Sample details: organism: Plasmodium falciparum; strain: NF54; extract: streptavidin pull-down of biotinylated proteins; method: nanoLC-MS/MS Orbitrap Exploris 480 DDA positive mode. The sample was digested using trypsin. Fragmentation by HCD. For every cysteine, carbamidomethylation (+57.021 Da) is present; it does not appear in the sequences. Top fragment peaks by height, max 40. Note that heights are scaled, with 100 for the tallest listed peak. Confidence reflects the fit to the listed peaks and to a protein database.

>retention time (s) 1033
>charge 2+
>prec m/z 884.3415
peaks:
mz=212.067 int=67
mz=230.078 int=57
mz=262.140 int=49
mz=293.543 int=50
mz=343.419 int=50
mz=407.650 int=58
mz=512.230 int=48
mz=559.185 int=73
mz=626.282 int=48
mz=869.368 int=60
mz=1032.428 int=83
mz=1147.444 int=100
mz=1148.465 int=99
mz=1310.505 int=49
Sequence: DNNNYDYNENSYDK
ID confidence: 99%
Mods: none
Elemental formula: C73H98N20O32
Theoretical neutral mass: 1766.6656 Da
Intensity explained: 63%
Backbone bonds with an ion: 8 of 13
Precursor neutral mass: 1766.668 Da
Residues the ladder does not order: D1-N2, N8-E9, S11-Y12, D13-K14
What each peak is:
212.067	b2-H2O+
230.078	b2+
262.140	y2+
512.230	y4+
626.282	y5+
869.368	y7+
1032.428	y8+
1147.444	y9+
1310.505	y10+